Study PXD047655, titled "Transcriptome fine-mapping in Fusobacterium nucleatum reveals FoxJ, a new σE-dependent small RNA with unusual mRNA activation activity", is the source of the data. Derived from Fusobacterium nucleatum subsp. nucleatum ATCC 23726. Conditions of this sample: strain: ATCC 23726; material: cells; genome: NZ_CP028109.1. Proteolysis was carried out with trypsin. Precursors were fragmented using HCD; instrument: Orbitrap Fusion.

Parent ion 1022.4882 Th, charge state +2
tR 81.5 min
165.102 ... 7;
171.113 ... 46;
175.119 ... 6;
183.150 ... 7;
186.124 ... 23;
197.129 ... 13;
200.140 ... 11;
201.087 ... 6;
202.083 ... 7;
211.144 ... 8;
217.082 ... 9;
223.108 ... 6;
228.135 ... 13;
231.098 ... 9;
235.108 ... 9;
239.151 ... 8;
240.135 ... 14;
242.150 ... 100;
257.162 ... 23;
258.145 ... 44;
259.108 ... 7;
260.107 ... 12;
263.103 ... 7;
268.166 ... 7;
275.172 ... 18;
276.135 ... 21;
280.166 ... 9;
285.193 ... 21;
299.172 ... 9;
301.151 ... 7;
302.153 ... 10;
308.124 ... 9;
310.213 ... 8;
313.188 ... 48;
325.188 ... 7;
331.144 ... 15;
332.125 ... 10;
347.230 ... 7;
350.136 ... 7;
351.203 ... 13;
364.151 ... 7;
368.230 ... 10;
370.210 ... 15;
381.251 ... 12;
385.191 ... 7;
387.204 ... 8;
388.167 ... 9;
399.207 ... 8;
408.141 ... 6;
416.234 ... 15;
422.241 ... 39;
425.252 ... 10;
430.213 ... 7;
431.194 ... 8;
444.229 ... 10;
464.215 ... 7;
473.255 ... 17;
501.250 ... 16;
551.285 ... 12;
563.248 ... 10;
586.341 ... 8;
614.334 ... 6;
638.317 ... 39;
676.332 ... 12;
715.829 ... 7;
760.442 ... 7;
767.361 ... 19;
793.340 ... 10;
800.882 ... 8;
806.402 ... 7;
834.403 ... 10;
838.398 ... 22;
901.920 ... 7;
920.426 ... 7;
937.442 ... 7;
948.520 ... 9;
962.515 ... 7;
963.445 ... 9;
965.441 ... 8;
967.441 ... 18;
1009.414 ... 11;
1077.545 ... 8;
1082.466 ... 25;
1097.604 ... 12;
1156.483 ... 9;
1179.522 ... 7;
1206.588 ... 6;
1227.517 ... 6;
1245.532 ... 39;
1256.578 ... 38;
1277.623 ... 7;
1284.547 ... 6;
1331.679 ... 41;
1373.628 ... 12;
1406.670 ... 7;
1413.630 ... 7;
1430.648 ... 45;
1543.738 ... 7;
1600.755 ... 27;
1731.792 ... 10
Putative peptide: GIAAMGLGKYDEAESEFQK (99%)
Modified residues: none
Elemental formula: C89H138N22O31S
Mass error: -0.0 ppm
Matched intensity: 63%
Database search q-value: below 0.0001
Observed mass: 2042.962 Da
Identified fragments: 171.113 = b2+; 186.124 = internal-GK; 201.087 = internal-EA; 217.082 = internal-ES; 228.135 = internal-GLG; 242.150 = b3+; 257.162 = y2-H2O+; 258.145 = y2-NH3+; 260.107 = internal-AMG; 275.172 = y2+; 276.135 = internal-FQ; 285.193 = a4+; 302.153 = internal-MGL; 313.188 = b4+; 331.144 = internal-AAMG; 364.151 = internal-SEF; 408.141 = internal-YDE; 416.234 = a5+; 422.241 = y3+; 444.229 = b5+; 464.215 = internal-GKYD; 473.255 = a6+; 501.250 = b6+; 551.285 = y4+; 586.341 = a7+; 614.334 = b7+; 638.317 = y5+; 715.829 = y12++; 767.361 = y6+; 800.882 = y14++; 838.398 = y7+; 901.920 = y16++; 937.442 = y17++; 962.515 = b10+; 967.441 = y8+; 1077.545 = b11+; 1082.466 = y9+; 1206.588 = b12+; 1227.517 = y10-H2O+; 1245.532 = y10+; 1277.623 = b13+; 1373.628 = y11+; 1406.670 = b14+; 1413.630 = y12-NH3+; 1430.648 = y12+; 1543.738 = y13+; 1600.755 = y14+; 1731.792 = y15+